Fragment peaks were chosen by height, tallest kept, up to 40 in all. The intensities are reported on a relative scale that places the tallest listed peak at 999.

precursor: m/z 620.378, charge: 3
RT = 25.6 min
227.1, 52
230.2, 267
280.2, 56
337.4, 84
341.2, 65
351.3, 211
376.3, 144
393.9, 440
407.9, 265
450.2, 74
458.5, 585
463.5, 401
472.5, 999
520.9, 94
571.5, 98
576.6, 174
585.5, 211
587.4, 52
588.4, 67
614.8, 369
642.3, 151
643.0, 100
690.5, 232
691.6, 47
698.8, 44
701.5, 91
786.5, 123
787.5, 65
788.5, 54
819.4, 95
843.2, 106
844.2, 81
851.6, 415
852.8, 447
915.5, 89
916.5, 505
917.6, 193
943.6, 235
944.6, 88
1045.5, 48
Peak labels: 376.3 y(1), 463.5 y(2), 690.5 y(4), 819.4 y(5), 916.5 y(6), 458.5 y(6)++, 1045.5 y(7), 587.4 b(1), 701.5 b(2), 351.3 b(2)++, 407.9 b(3)++, 943.6 b(4), 472.5 b(4)++, 520.9 b(5)++, 585.5 b(6)++, 642.3 b(7)++, 698.8 b(8)++, 576.6 b(6)-H2O++ or y(3), 614.8 precursor-H2O+++, 691.6 y(4) iso1, 917.6 y(6) iso1, 944.6 b(4) iso1
Peptide: [+229.1629]-K[+229.1629]NLEPENLSK[+229.1629] - near certain, 99%
Modified residues: a TMT 6/10/11-plex tag on the N-terminus, a TMT 6/10/11-plex tag on K1 and a TMT 6/10/11-plex tag on K10 | Formula: C74[13C]12H146N17[15N]3O24 | Calculated mass: 1858.1132 Da | Share of listed intensity explained: 66% | Backbone bonds with an ion: 9 of 9 | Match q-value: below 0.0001 | Species: Mus musculus | Residues whose order the peaks leave open: none

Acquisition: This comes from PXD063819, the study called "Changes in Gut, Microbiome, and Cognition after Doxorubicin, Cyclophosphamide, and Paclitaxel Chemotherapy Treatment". Organism: Mus musculus. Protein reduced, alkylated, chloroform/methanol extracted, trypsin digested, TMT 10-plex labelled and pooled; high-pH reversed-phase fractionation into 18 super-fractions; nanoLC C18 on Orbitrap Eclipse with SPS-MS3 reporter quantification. The sample was digested using trypsin. Note that the instrument was Orbitrap Eclipse. Fragment m/z values are accurate only to about 0.5.